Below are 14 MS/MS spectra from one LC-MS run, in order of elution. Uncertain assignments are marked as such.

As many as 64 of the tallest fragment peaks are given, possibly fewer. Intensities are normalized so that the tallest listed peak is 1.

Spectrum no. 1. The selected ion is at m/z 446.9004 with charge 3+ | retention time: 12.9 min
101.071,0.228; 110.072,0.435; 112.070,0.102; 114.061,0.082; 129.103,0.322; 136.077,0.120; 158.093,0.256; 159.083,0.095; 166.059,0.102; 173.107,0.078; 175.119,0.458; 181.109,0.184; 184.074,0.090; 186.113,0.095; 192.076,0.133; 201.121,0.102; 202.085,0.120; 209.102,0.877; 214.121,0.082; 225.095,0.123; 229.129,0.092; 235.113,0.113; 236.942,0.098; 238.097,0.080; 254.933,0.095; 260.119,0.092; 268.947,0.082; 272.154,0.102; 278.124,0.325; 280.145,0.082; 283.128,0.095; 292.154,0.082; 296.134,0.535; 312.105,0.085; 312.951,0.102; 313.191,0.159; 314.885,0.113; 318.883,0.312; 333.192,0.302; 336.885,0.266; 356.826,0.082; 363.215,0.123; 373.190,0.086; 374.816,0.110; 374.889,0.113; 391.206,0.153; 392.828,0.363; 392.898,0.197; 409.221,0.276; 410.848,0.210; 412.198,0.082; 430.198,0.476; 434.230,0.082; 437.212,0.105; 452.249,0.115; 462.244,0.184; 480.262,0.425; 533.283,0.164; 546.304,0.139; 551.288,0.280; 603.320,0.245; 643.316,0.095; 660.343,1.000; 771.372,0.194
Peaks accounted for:
m/z 175.119: y1
m/z 333.192: y3
m/z 546.304: y5
m/z 603.320: y6
m/z 660.343: y7
m/z 209.102: b2
m/z 296.134: b3
m/z 409.221: b4
m/z 480.262: b5
m/z 551.288: b6
m/z 158.093: y1-17
m/z 229.129: y2-17
m/z 430.198: y4-17
m/z 643.316: y7-17
m/z 771.372: y8-17
m/z 278.124: b3-18
m/z 391.206: b4-18
m/z 462.244: b5-18
m/z 533.283: b6-18
m/z 181.109: a2
m/z 202.085: internal-NS
m/z 214.121: internal-VN
m/z 101.071: Imm-Q
m/z 110.072: Imm-H
Best hit: AHSIAAQGGVNSAR
Estimated probability: 0.99

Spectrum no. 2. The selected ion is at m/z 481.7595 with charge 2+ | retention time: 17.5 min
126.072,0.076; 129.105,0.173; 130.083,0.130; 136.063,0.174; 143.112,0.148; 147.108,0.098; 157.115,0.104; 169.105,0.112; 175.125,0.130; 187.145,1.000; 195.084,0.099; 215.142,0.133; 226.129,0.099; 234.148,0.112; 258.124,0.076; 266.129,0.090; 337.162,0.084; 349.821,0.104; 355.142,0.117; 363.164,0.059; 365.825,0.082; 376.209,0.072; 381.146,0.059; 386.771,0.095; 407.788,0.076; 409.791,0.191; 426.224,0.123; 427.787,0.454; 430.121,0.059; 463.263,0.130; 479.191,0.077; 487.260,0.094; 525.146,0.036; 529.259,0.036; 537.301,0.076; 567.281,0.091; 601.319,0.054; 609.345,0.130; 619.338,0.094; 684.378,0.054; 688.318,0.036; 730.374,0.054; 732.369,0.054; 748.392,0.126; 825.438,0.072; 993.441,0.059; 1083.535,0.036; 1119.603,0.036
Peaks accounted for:
m/z 234.148: y2
m/z 619.338: y7
m/z 748.392: y8
m/z 215.142: b2
m/z 601.319: y7-18
m/z 730.374: y8-18
m/z 187.145: a2
Best hit: TLEGVSAASK
Estimated probability: 0.90

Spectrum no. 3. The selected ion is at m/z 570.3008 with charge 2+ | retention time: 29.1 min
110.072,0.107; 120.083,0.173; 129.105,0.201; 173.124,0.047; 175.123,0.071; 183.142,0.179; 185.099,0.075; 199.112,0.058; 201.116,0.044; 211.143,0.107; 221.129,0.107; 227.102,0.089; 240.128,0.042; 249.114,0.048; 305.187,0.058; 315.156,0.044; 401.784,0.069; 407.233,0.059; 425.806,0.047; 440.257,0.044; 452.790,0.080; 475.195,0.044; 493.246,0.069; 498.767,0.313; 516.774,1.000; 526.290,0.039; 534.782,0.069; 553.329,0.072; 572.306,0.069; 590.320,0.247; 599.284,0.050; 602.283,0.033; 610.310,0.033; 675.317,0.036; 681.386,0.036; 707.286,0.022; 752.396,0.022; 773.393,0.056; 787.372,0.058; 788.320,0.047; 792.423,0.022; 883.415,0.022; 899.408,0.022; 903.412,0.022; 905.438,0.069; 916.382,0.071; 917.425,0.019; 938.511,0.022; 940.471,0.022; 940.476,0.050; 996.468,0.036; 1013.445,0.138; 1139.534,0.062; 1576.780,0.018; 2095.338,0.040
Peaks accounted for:
m/z 305.187: y3
m/z 590.320: y6
m/z 792.423: y8
m/z 572.306: y6-18
m/z 120.083: Imm-F
Best hit: VTFTTPSTGTK
Estimated probability: 0.90

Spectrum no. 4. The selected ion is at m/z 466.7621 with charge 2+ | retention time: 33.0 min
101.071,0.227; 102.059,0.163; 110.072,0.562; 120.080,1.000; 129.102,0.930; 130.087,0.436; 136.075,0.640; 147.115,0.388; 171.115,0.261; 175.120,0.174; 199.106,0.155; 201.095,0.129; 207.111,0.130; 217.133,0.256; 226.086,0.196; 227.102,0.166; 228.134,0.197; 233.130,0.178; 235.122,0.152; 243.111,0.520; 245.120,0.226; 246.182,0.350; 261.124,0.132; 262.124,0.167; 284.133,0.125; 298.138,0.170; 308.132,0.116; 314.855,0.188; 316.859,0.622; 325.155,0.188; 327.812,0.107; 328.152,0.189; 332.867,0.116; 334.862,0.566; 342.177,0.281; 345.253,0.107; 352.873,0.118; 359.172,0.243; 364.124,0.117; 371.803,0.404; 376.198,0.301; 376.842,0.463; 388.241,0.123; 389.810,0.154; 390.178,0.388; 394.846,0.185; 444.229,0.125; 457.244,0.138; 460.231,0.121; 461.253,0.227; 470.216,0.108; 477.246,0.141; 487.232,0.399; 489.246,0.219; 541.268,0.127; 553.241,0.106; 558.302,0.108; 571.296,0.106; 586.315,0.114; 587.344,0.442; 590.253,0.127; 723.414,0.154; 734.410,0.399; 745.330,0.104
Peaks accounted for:
m/z 147.115: y1
m/z 246.182: y2
m/z 345.253: y3
m/z 587.344: y5
m/z 734.410: y6
m/z 199.106: b2
m/z 129.102: y1-18
m/z 130.087: y1-17
m/z 171.115: a2
m/z 342.177: internal-NQV
m/z 359.172: internal-PFN
m/z 390.178: internal-FNQ
m/z 487.232: internal-PFNQ
m/z 489.246: internal-FNQV
m/z 101.071: Imm-Q
m/z 120.080: Imm-F
Best hit: TPFNQVVK
Estimated probability: 0.98

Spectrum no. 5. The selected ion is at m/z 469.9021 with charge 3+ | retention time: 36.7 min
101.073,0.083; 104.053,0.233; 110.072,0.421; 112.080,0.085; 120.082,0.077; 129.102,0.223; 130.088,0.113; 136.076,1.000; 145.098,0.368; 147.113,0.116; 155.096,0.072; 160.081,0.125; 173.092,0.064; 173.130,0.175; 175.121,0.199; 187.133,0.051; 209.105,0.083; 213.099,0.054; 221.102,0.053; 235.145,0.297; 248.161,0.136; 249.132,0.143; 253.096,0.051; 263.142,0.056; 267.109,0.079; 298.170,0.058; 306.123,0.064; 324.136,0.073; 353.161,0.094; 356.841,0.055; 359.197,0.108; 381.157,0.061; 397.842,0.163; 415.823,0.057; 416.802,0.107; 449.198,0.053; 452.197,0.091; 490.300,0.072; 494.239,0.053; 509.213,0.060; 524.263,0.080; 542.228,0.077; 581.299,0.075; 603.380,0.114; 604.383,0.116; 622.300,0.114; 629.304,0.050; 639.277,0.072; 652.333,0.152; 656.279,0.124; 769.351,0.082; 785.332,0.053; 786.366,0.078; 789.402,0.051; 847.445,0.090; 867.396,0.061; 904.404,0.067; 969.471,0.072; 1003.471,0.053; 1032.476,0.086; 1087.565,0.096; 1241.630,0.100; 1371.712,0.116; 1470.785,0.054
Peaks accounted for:
m/z 147.113: y1
m/z 248.161: y2
m/z 524.263: y4
m/z 581.299: y5
m/z 652.333: y6
m/z 789.402: y7
m/z 904.404: y8
m/z 1032.476: y10
m/z 263.142: b2
m/z 129.102: y1-18
m/z 130.088: y1-17
m/z 359.197: y3-18
m/z 622.300: b12-18^2
m/z 235.145: a2
m/z 110.072: Imm-H
m/z 120.082: Imm-F
m/z 136.076: Imm-Y
Best hit: VYLGADHAGFETK
Estimated probability: 0.99

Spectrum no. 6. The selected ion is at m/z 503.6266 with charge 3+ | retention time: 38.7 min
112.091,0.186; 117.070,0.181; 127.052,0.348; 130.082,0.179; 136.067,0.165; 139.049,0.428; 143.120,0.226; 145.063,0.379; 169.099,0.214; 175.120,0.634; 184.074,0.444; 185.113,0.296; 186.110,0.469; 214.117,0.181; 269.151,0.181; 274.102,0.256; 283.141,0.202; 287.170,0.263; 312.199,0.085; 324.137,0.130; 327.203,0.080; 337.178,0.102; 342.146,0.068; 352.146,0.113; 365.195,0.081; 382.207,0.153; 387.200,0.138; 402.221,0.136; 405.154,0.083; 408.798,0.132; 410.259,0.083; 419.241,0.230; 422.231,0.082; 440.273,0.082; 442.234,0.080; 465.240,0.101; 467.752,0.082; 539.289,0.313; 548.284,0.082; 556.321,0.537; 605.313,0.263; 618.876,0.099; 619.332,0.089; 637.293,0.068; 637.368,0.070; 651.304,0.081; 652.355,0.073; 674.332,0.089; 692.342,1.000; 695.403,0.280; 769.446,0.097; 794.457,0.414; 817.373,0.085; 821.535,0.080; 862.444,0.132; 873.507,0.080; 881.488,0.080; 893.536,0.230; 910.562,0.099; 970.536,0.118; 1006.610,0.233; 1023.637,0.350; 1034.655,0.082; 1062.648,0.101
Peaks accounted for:
m/z 175.120: y1
m/z 556.321: y5
m/z 910.562: y8
m/z 1023.637: y9
m/z 618.876: y11^2
m/z 145.063: b2
m/z 442.234: y4-17
m/z 539.289: y5-17
m/z 695.403: y6-17
m/z 794.457: y7-17
m/z 893.536: y8-17
m/z 1006.610: y9-17
m/z 127.052: b2-18
m/z 184.074: b3-18
m/z 283.141: internal-PGQ
m/z 327.203: internal-NVL
m/z 382.207: internal-PGQV
Best hit: GSGANVLVVRPGQVR
Estimated probability: 0.90

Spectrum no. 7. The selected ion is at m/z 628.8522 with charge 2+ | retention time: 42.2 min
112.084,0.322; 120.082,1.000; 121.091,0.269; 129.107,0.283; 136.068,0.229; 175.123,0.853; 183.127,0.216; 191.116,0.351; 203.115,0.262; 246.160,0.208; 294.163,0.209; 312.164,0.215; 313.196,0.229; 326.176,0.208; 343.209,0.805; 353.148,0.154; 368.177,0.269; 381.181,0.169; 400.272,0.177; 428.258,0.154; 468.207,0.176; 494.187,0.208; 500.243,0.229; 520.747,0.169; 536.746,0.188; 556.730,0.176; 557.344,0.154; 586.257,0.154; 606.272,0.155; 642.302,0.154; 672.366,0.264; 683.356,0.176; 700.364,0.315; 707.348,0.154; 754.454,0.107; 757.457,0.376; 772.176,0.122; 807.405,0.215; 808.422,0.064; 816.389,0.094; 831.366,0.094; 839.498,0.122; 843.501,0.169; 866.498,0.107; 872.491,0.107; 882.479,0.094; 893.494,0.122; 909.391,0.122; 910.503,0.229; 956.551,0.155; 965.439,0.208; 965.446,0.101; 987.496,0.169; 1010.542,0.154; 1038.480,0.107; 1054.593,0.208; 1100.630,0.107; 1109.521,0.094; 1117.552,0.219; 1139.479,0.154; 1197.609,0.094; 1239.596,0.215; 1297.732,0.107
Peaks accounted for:
m/z 246.160: y2
m/z 557.344: y5
m/z 757.457: y7
m/z 872.491: y8
m/z 987.496: y9
m/z 500.243: b4
m/z 700.364: b6
m/z 910.503: b8
m/z 672.366: a6
Best hit: RIDDSLPLTAR
Estimated probability: 0.90

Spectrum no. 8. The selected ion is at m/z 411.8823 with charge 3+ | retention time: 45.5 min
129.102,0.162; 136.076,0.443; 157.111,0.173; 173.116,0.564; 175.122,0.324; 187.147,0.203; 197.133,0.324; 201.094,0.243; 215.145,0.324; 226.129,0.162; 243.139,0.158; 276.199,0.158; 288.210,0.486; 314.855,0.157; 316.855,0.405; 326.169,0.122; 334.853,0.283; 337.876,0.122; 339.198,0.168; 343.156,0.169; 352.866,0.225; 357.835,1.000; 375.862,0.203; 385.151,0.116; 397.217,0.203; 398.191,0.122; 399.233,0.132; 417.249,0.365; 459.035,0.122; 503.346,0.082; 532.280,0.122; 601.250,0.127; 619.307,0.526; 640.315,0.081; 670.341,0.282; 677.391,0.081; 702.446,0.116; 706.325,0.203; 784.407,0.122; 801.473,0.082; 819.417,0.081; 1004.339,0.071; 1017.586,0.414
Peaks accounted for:
m/z 175.122: y1
m/z 288.210: y2
m/z 417.249: y3
m/z 532.280: y4
m/z 619.307: y5
m/z 706.325: y6
m/z 819.417: y7
m/z 157.111: y1-18
m/z 399.233: y3-18
m/z 397.217: b4-18
Best hit: AELTISSDEIR
Estimated probability: 0.99

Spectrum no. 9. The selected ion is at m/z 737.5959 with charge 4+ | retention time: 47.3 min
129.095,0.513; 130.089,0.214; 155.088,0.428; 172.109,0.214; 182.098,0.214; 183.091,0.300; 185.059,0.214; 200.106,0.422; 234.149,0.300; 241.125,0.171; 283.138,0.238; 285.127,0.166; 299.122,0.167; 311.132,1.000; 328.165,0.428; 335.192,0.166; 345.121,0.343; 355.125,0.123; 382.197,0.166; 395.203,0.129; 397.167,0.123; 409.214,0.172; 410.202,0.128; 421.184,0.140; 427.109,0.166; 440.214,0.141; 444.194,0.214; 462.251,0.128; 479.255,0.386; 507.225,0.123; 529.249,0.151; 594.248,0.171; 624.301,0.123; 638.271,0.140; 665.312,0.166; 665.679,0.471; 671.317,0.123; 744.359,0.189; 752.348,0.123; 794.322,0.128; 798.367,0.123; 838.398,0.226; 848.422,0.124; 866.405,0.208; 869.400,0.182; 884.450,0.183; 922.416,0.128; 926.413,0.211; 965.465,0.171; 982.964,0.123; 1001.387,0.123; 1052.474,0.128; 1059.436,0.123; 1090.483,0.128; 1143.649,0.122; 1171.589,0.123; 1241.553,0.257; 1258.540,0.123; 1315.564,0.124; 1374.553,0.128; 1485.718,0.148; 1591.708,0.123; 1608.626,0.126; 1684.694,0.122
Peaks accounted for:
m/z 234.149: y2
m/z 335.192: y3
m/z 479.255: y5
m/z 665.312: y7
m/z 922.416: y9
m/z 926.413: y16^2
m/z 982.964: y17^2
m/z 200.106: b2
m/z 328.165: b3
m/z 130.089: y1-17
m/z 1591.708: y14-17
m/z 1052.474: y19-17^2
m/z 311.132: b3-17
m/z 409.214: b4-18
m/z 410.202: b4-17
m/z 752.348: b7-18
m/z 866.405: b9-18
m/z 965.465: b10-18
m/z 172.109: a2
Best hit: QAQVLDDGGVIDQETRHYQEADGSTSK
Estimated probability: 0.90

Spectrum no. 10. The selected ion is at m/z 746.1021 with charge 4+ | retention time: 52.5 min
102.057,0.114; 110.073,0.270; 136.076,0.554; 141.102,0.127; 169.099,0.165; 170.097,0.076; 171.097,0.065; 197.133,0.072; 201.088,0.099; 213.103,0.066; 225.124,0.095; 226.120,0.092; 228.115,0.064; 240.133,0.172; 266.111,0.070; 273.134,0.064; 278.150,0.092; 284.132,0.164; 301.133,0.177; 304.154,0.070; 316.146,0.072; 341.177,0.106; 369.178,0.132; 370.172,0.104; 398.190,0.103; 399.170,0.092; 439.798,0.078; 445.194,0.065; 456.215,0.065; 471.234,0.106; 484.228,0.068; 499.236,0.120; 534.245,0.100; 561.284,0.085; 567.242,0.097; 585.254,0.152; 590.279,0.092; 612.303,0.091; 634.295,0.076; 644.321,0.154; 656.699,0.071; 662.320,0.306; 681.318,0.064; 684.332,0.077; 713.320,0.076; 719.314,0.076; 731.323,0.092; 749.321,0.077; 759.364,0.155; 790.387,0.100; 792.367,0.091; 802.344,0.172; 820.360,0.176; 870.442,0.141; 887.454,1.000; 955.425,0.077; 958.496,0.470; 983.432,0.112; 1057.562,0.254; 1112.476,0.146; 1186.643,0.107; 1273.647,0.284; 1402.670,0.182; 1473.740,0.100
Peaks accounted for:
m/z 887.454: y7
m/z 958.496: y8
m/z 1057.562: y9
m/z 1273.647: y11
m/z 1402.670: y12
m/z 1473.740: y13
m/z 499.236: b4
m/z 749.321: b6
m/z 820.360: b7
m/z 983.432: b8
m/z 1112.476: b9
m/z 719.314: b12^2
m/z 870.442: y7-17
m/z 471.234: y8-17^2
m/z 731.323: b6-18
m/z 802.344: b7-18
m/z 792.367: a7
m/z 955.425: a8
m/z 201.088: internal-AE
m/z 226.120: internal-PQ
m/z 240.133: internal-PAA
m/z 369.178: internal-PAAE
m/z 445.194: internal-ESEV
m/z 585.254: internal-PAAESE
m/z 110.073: Imm-H
m/z 136.076: Imm-Y
Best hit: TPYHYSAYELDPAAESEVAPQTEREK
Estimated probability: 0.90

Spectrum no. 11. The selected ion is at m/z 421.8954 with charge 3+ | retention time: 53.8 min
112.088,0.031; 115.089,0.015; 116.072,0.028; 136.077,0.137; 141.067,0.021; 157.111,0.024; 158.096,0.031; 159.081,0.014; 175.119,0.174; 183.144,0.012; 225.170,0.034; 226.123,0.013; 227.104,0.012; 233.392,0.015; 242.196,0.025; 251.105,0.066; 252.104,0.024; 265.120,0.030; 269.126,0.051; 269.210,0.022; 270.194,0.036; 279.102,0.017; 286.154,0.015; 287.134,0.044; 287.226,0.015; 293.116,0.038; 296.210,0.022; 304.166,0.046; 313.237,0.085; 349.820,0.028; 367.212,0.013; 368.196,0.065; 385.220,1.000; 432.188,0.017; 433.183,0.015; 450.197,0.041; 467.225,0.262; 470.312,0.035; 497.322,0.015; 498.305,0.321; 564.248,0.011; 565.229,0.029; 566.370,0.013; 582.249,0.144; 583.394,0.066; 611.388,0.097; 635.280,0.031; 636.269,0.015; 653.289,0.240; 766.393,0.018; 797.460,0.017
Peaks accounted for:
m/z 175.119: y1
m/z 304.166: y2
m/z 467.225: y3
m/z 582.249: y4
m/z 653.289: y5
m/z 270.194: b2
m/z 385.220: b3
m/z 498.305: b4
m/z 611.388: b5
m/z 797.460: b7
m/z 286.154: y2-18
m/z 287.134: y2-17
m/z 450.197: y3-17
m/z 564.248: y4-18
m/z 565.229: y4-17
m/z 635.280: y5-18
m/z 636.269: y5-17
m/z 367.212: b3-18
m/z 368.196: b3-17
m/z 242.196: a2
m/z 470.312: a4
m/z 583.394: a5
m/z 265.120: internal-YE-28
m/z 293.116: internal-YE
m/z 112.088: Imm-R-17
m/z 136.077: Imm-Y
Best hit: RIDILADYER
Estimated probability: 0.99

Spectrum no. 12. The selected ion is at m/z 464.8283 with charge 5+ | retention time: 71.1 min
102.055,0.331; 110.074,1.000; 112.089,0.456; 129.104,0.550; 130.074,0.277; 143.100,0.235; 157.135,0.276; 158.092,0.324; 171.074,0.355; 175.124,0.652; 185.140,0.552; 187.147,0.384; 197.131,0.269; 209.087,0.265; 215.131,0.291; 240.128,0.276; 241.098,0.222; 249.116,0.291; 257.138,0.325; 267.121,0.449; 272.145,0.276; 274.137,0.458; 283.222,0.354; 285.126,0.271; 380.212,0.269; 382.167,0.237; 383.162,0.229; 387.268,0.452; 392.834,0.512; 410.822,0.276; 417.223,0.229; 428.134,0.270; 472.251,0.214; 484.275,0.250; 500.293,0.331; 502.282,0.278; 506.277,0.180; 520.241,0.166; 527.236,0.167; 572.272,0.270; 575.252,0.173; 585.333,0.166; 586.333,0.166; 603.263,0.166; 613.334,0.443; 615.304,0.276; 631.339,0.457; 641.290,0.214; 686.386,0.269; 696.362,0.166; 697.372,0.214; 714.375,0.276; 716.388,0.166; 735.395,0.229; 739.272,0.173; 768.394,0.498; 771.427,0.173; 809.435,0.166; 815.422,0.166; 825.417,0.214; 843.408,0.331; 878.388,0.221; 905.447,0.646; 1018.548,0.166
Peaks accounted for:
m/z 387.268: y3
m/z 631.339: y5
m/z 768.394: y6
m/z 905.447: y7
m/z 1018.548: y8
m/z 158.092: y1-17
m/z 484.275: y4-18
m/z 613.334: y5-18
m/z 157.135: a2
m/z 102.055: Imm-E
m/z 110.074: Imm-H
Best hit: ALDSIGNSMEHFIHHEDVLR
Estimated probability: 0.90

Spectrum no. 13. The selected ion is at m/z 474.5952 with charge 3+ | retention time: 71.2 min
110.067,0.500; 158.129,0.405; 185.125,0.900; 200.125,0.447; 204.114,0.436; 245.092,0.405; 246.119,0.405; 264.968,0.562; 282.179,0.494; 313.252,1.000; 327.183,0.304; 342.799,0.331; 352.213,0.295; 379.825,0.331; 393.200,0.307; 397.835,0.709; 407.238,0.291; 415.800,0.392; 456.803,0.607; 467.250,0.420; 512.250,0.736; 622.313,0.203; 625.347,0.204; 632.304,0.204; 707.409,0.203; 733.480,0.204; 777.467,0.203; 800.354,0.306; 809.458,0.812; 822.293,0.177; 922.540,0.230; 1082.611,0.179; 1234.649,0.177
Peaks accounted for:
m/z 512.250: y4
m/z 625.347: y5
m/z 809.458: y7
m/z 922.540: y8
Best hit: ALDEALAILHEAR
Estimated probability: 0.90

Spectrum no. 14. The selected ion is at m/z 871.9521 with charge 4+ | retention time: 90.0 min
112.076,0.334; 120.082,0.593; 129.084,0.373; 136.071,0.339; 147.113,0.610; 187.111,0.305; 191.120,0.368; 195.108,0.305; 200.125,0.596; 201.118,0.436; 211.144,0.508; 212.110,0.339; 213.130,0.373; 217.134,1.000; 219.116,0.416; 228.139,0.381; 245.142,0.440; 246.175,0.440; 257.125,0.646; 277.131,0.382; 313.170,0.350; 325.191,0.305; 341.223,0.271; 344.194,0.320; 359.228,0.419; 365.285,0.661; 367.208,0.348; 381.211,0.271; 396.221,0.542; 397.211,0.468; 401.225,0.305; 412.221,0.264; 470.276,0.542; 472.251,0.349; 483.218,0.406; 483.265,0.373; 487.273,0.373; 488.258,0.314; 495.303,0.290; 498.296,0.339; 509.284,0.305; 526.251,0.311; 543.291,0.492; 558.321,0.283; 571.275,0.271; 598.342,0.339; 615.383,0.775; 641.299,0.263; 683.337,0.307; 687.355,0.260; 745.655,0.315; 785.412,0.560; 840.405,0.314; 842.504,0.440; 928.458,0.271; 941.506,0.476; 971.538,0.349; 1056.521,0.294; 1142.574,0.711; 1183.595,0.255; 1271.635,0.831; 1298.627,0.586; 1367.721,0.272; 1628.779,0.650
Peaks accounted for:
m/z 147.113: y1
m/z 615.383: y6
m/z 842.504: y8
m/z 971.538: y9
m/z 219.116: b2
m/z 543.291: b6
m/z 785.412: b16^2
m/z 191.120: a2
m/z 120.082: Imm-F
Best hit: AFGGPLVTNDGVTIARDIDLEDPFENLGAQLVK
Estimated probability: 0.60

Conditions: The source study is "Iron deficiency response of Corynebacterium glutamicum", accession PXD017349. Derived from Corynebacterium glutamicum ATCC 13032. Sample conditions: strain: ATCC 13032; genotype: wild type; material: cells; medium: glucose minimal medium; time: late exponential phase; treatment: regular iron; dose: 36 µM iron. The proteins underwent trypsin digestion. MS/MS acquired on TripleTOF 6600.